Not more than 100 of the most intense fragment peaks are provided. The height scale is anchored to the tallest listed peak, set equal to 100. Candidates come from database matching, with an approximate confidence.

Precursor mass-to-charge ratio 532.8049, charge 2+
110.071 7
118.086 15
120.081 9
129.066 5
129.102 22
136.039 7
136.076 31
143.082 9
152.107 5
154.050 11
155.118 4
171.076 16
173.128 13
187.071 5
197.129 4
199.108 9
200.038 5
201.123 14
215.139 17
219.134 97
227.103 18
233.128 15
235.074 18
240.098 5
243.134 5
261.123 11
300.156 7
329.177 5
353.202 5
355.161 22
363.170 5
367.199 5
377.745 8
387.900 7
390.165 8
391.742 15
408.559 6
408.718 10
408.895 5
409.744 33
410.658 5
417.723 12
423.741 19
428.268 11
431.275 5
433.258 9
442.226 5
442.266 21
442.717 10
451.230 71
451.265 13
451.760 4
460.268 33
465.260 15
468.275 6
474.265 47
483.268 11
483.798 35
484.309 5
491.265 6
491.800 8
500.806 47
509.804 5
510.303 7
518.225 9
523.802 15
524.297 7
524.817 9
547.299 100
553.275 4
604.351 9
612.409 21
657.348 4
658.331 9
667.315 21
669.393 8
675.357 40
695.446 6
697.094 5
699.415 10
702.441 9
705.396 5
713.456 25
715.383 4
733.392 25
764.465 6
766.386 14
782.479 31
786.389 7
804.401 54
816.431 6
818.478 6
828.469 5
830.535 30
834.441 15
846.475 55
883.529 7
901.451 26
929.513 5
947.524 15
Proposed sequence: SM[Oxidation]KKIEITV - high
Theoretical neutral mass: 1063.5947 Da
Precursor error: +0.5 ppm
Explained intensity: 35%
Protein match: TGF-beta-activated kinase 1 and MAP3K7-binding protein 3 (TAB3, Q8N5C8)
Protein positions: 362-370
Organism: Homo sapiens
Measured neutral mass: 1063.595 Da
Fragment ions: {"118.086": "y1", "171.076": "b2-CH4SO", "201.123": "y2-H2O", "219.134": "y2", "235.074": "b2", "363.170": "b3", "367.199": "b6++", "423.741": "b7++", "465.260": "b8-H2O++", "474.265": "b8++", "491.265": "b4", "500.806": "parent-CH4SO++", "523.802": "parent-H2O++", "524.297": "parent-NH3++", "604.351": "b5", "669.393": "b6-CH4SO", "702.441": "y6", "705.396": "a6", "715.383": "b6-H2O", "733.392": "b6", "782.479": "b7-CH4SO", "818.478": "a7", "828.469": "b7-H2O", "830.535": "y7", "846.475": "b7", "883.529": "b8-CH4SO", "929.513": "b8-H2O", "947.524": "b8"}

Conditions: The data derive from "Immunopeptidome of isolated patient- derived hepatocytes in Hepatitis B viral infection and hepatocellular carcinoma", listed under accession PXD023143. The sample under study is from Homo sapiens. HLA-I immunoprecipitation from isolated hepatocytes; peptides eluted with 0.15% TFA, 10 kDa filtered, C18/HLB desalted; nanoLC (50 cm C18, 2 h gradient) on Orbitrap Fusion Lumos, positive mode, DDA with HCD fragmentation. Experimental condition: extract: HLA-I bound peptides (immunoprecipitation). Prep note: protease digestion skipped. How were the spectra acquired? On Orbitrap Fusion Lumos, using HCD.